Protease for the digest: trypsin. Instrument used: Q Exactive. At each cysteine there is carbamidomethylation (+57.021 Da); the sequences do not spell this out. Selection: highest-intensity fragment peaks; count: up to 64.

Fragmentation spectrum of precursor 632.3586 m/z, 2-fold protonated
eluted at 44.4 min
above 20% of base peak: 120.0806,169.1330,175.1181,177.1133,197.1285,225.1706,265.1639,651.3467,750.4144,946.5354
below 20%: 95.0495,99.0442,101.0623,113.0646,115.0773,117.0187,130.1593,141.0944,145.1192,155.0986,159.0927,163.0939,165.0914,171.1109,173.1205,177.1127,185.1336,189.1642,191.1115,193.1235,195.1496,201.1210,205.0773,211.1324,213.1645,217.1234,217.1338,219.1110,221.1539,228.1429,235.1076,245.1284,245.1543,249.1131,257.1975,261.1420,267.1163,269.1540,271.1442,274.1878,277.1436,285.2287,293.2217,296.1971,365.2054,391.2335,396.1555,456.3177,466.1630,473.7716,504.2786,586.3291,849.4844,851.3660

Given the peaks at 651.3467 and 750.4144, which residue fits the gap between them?
Here the gap is 99.0677, a match for valine (V) with its residue mass of 99.0684.

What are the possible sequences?
GLFPVVFTEVR
Match confidence: 99%
Competing matches: none close

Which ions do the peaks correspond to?
ion	m/z
imm. F	120.0806
b2	171.1109
y1	175.1181
y2	274.1878
PVV internal	296.1971
y8++	473.7716
y4	504.2786
y5	651.3467
y6	750.4144
y7	849.4844
y8	946.5354

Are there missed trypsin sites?
Missed sites: 0.

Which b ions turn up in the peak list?
b2.

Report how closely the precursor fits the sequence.
Calc. m/z 632.3584, error +0.3 ppm.